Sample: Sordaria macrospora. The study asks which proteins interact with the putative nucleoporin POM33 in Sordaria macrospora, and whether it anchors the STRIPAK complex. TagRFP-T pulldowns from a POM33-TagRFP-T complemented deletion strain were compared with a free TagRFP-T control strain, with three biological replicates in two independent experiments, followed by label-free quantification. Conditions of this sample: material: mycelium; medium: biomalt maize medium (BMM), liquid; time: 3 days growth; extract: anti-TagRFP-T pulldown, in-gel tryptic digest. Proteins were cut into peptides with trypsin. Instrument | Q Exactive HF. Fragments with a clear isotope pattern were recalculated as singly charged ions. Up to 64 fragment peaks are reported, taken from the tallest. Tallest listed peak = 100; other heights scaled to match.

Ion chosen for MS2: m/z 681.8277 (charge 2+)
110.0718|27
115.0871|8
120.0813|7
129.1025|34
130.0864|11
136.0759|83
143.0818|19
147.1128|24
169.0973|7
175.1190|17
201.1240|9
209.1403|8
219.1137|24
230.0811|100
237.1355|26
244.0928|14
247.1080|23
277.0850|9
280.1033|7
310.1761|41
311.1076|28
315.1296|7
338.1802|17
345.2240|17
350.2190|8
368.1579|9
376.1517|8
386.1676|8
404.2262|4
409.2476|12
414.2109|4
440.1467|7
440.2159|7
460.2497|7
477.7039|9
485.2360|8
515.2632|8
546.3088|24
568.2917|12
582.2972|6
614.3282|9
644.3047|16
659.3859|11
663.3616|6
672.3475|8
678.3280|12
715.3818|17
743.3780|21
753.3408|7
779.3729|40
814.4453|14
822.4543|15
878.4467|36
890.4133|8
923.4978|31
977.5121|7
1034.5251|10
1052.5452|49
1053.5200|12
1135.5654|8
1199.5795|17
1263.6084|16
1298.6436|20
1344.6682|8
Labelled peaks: 136.08 immonium Y, 1052.55 y8, 310.18 y2, 129.10 y1-H2O, 923.50 y7, 311.11 b2, 110.07 immonium H, 147.11 y1, 546.31 y4, 247.11 b2-CH4SO, 1199.58 y9, 822.45 y6, 409.25 y3, 659.39 y5, 130.09 y1-NH3, 1034.53 y8-H2O, 477.70 b7^2, 376.15 b3-CH4SO, 350.22 LHV internal, 515.26 TYLH internal, 440.15 b3, 414.21 YLH internal
Peptide matches:
1. YM[Oxidation]ETYLHVYK 90%
Molecular formula: C64H91N13O18S; Monoisotopic mass: 1361.6326 Da; Mass error: +6.1 ppm; Cleavages seen: 9 of 9; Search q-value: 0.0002; Protein match: Acetyl-coenzyme A synthetase (SMACR_04207, A0A8S8ZCQ0); Residues: 501-510; Observed mass: 1361.641 Da; Residues the ladder does not order: none